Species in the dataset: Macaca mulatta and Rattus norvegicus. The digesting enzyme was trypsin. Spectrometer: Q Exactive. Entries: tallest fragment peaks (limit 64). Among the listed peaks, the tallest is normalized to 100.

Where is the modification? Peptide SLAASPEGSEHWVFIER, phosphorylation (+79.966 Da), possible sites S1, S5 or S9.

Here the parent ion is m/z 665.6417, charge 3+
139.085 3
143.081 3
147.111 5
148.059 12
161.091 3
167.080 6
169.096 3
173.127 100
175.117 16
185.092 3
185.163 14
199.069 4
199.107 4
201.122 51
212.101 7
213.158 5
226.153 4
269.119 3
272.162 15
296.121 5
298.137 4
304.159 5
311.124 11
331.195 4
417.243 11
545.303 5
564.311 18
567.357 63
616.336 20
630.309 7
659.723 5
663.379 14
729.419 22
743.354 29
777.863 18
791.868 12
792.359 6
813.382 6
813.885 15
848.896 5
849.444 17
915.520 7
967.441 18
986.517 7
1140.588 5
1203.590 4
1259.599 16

site: S5 | peptide: SLAAS(ph)PEGSEHWVFIER. The modification must be on S5, not on S1, to fit b2 at 201.122 and b3 at 272.162. y10++ at 630.309, y12++ at 743.354 and y10 at 1259.599: consistent with S5, not with S9.

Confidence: 99%
Matched peaks: y1 (175.117) | y2 (304.159) | y3 (417.243) | y4 (564.311) | y5 (663.379) | y6 (849.444) | y7 (986.517) | y10 (1259.599) | y10++ (630.309) | y12++ (743.354) | b2 (201.122) | b3 (272.162) | y13-H3PO4++ (777.863) | y14-H3PO4++ (813.382) | y15-H3PO4++ (848.896) | a2 (173.127) | AA internal (143.081)